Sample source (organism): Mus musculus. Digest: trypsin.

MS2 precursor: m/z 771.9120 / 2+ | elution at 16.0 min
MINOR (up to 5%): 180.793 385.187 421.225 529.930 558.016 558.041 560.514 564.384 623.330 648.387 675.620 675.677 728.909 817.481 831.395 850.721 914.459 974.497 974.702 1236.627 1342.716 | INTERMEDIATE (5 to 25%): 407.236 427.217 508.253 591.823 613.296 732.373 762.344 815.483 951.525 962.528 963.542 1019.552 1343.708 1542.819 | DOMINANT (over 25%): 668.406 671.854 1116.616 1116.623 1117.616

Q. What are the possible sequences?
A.
- SLPEPGFFSPVIPR: 99%

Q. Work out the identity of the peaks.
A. 668.406: y6, 815.483: y7 +F, 962.528: y8 +F, 1019.552: y9 +G, 1116.623: y10 +P, 623.330: y11^2+ +E, 1342.716: y12 +P, 671.854: y12^2+, 427.217: b4, 1542.819: parent

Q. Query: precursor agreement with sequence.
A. Computed m/z 771.9194, giving -9.6 ppm error.

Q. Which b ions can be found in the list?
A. b4.

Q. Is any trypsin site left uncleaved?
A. No site was missed.

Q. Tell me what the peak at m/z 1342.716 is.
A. m/z: 1342.716 | Ion: y12 | Description: the last 12 residues (PEPGFFSPVIPR), charge 1+